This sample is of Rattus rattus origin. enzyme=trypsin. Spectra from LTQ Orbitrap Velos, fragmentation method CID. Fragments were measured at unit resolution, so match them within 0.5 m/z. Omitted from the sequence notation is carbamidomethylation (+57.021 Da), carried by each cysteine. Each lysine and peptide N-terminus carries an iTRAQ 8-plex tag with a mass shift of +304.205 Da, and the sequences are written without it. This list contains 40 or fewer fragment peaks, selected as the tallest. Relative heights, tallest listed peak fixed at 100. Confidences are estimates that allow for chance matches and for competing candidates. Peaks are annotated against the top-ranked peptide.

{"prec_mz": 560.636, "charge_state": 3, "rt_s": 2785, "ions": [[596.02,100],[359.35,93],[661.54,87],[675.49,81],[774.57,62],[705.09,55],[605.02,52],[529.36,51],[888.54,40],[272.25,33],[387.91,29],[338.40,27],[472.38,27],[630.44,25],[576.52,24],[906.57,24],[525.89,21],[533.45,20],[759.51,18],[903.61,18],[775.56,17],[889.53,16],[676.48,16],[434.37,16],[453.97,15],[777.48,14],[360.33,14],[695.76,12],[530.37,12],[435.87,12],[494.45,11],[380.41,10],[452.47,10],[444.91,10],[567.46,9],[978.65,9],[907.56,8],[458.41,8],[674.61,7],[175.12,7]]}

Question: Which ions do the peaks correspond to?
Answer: y1 = 175.12; y2 = 272.25; b3 2+ = 338.40; y3 = 359.35; y3 iso1 = 360.33; y7-H2O 2+ = 380.41; b4 2+ = 387.91; b1 = 434.37; y8-H2O 2+ = 444.91; b5 2+ = 452.47; y8 2+ = 453.97; y4 = 472.38; y9-H2O 2+ = 494.45; b6 2+ = 525.89; y5 = 529.36; y5 iso1 = 530.37; b7-H2O 2+ = 567.46; b7 2+ = 576.52; b8-H2O 2+ = 596.02; b8 2+ = 605.02; y6 = 630.44; b9 2+ = 661.54; b3 = 675.49; b3 iso1 = 676.48; b10 2+ = 705.09; y7-H2O = 759.51; b4 = 774.57; b4 iso1 = 775.56; y7 = 777.48; b5 = 903.61; y8 = 906.57; y8 iso1 = 907.56

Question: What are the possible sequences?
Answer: EQLVEM[+15.9949]TGLSPR (almost certain)

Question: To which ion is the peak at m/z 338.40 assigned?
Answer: The m/z 338.40 peak is b3 2+, meaning the first 3 residues (EQL), charge 2+.